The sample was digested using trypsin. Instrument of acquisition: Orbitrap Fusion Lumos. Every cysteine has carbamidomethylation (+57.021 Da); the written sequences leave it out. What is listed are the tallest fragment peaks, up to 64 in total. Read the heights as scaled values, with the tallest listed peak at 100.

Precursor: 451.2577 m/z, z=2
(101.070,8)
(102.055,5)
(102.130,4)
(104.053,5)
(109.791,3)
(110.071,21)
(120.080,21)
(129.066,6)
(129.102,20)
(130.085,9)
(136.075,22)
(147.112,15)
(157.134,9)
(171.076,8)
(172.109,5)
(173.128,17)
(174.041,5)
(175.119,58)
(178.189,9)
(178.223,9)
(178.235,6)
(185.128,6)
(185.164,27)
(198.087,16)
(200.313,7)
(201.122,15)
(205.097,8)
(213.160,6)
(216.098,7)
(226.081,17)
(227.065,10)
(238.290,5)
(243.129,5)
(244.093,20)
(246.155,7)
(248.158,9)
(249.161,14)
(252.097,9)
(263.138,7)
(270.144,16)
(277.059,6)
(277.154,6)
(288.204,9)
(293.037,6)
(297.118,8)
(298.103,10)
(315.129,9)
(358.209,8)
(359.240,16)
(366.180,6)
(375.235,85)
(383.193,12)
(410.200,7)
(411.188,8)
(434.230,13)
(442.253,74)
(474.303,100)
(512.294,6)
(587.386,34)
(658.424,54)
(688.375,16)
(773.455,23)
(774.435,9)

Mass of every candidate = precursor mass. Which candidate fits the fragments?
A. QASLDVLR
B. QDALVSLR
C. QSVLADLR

The answer is B, QDALVSLR. Tally of matched b and y ions: 3 for A, 9 for B and 4 for C.

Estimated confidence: 0.99
Fragment assignments:
a1: 101.07
int AL-CO: 157.13
int SL-CO: 173.13
y1: 175.12
int AL: 185.13
int LV-CO: 185.16
int SL: 201.12
int LV: 213.16
a2: 216.10
b2-H2O: 226.08
b2-NH3: 227.07
b2: 244.09
y2: 288.20
b3-H2O: 297.12
b3-NH3: 298.10
b3: 315.13
y3-NH3: 358.21
y3: 375.24
b4-H2O: 410.20
b4-NH3: 411.19
parent-H2O^2+: 442.25
y4: 474.30
y5: 587.39
y6: 658.42
y7: 773.46